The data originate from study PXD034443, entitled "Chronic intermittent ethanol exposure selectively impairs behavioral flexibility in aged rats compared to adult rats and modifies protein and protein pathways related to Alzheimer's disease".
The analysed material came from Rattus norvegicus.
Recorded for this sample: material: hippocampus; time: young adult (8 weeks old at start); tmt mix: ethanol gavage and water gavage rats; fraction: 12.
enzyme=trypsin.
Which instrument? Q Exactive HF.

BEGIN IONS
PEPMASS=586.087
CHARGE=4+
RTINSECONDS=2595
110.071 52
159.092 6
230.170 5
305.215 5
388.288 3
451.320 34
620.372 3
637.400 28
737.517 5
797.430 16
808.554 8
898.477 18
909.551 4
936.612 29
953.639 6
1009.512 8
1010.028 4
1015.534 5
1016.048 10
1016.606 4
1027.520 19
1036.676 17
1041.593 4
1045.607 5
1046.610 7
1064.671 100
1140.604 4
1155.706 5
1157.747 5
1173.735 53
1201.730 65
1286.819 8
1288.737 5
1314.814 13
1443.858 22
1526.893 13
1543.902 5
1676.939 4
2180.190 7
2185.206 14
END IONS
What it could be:
* [+304.2071]-K[+304.2071]AQQHIETC[+57.0215]WK[+304.2071]	0.99
Modifications: a TMTpro tag on the N-terminus, a TMTpro tag on K1, carbamidomethylation on C9 and a TMTpro tag on K11
Molecular formula: C86[13C]21H172N22[15N]6O27S
Share of listed intensity explained: 84%
Labelled peaks: y(1) 451.320, y(2) 637.400, y(3) 797.430, y(4) 898.477, y(5) 1027.520, y(6) 1140.604, b(1) 737.517, b(2) 808.554, b(3) 936.612, b(4) 1064.671, b(5) 1201.730, b(6) 1314.814, b(7) 1443.858, y(2)-NH3 620.372, y(5)-H2O 1009.512, b(8)-H2O 1526.893, a(4) 1036.676, a(5) 1173.735, a(6) 1286.819, Imm-H 110.071, Imm-W 159.092, intact tag 305.215